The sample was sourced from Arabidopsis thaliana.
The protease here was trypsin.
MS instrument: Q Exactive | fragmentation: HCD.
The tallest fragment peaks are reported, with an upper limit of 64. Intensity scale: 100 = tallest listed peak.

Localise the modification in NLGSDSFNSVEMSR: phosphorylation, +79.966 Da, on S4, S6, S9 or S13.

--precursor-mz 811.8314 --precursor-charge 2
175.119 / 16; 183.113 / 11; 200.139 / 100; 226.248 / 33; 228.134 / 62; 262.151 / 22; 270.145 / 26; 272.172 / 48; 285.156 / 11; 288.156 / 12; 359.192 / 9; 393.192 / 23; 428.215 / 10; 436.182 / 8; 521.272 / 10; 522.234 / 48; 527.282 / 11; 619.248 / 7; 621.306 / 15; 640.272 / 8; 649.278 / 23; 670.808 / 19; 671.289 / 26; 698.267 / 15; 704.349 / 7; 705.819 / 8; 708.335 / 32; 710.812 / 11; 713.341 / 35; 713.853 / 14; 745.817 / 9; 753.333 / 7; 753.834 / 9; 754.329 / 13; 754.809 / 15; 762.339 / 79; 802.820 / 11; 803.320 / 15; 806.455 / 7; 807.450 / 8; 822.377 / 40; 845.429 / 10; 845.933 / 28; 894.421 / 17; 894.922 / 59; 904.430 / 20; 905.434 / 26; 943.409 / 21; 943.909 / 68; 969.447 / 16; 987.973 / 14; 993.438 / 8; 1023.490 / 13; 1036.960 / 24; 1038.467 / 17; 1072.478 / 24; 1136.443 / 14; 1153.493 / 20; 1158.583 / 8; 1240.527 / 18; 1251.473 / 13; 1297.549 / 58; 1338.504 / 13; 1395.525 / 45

Checked against y(9) at 1136.443 and y(10) at 1251.473: S6 fits, no fit for S4. The modification must be on S6, not on S9, to fit y(6) at 708.335, y(7) at 822.377 and y(8) at 969.447. Ion evidence (y(4) at 522.234, y(6) at 708.335 and y(7) at 822.377) fits S6, not S13. The modification is assigned to S6: NLGSDS(ph)FNSVEMSR.

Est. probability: 99%
Identified fragments:
- 175.12: y(1)
- 262.15: y(2)
- 393.19: y(3)
- 522.23: y(4)
- 621.31: y(5)
- 708.34: y(6)
- 822.38: y(7)
- 969.45: y(8)
- 1136.44: y(9)
- 1251.47: y(10)
- 1338.50: y(11)
- 1395.53: y(12)
- 698.27: y(12)^2
- 754.81: y(13)^2
- 228.13: b(2)
- 285.16: b(3)
- 1038.47: y(9)-H3PO4
- 1153.49: y(10)-H3PO4
- 1240.53: y(11)-H3PO4
- 1297.55: y(12)-H3PO4
- 649.28: y(12)-H3PO4^2
- 705.82: y(13)-H3PO4^2
- 200.14: a(2)
- 802.82: precursor-H2O^2
- 803.32: precursor-NH3^2